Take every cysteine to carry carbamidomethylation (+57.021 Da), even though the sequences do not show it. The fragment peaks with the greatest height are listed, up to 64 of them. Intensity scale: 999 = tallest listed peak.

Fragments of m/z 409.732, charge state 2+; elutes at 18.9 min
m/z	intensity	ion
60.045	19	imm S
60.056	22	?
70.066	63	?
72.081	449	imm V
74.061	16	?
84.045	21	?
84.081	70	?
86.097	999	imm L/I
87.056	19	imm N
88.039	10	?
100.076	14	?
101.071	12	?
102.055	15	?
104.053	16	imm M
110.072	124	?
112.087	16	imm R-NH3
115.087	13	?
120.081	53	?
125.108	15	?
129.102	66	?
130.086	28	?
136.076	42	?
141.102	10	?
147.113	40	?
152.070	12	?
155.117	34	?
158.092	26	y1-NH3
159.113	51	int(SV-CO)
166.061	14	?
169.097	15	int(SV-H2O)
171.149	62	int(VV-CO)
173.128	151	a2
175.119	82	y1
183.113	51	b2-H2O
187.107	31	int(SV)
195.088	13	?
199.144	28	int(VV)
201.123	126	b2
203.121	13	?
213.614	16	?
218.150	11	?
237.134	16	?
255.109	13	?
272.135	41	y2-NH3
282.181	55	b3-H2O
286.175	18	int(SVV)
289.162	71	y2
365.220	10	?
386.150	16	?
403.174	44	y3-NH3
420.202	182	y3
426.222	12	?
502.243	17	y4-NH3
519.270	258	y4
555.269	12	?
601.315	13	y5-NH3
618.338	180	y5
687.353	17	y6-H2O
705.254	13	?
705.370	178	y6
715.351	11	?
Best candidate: LSVVMNR [very high]
Theoretical neutral mass: 817.4480 Da | Intensity explained: 79% | Backbone bonds with an ion: 6 of 6 | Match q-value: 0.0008 | Organism: Pseudoramibacter alactolyticus | Neutral mass: 817.449 Da | Order taken from the database: none

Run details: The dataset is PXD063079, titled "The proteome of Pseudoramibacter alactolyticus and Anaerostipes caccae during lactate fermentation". The study's record names Anaerostipes caccae and Pseudoramibacter alactolyticus. The proteins had been digested by trypsin. Instrument: Q Exactive, HCD.